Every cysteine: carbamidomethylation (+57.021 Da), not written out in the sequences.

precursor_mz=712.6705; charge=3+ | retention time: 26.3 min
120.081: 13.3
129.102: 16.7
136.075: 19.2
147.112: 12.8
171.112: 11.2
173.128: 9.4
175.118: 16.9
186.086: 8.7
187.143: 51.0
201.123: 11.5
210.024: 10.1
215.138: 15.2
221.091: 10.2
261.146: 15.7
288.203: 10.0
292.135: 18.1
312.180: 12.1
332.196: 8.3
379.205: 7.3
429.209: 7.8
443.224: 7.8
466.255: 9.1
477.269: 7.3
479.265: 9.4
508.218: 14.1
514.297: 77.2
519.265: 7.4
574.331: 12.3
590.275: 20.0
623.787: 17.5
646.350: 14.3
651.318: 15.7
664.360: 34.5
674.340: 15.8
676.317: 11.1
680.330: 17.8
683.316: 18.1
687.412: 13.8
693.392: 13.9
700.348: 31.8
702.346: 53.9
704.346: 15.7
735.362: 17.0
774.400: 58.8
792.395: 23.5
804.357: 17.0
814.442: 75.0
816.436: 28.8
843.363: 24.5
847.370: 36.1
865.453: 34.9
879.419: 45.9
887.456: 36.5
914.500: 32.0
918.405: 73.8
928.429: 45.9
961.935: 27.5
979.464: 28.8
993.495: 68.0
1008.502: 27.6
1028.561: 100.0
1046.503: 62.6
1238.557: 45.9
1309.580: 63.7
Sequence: TIEELM[Oxidation]EEVKAQENEEAK - highly likely
Elemental formula: C88H146N22O37S
Error: -2.0 ppm
Measured neutral mass: 2134.990 Da
Order not fixed by the main ion series: T1-I2, E3-M6, E7-V9, Q12-E13, N14-A17
Peak assignments: 129.10 (y1-H2O); 147.11 (y1); 187.14 (a2); 201.12 (y2-NH3); 215.14 (b2); 590.28 (y5); 700.35 (b12-H2O(2+)); 702.35 (y12(2+)); 847.37 (y7); 918.41 (y8); 1046.50 (y9)

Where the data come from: The biological material was derived from Polytomella sp. SAG 198.80. Proteolysis: trypsin. Analysis was carried out on Q Exactive HF.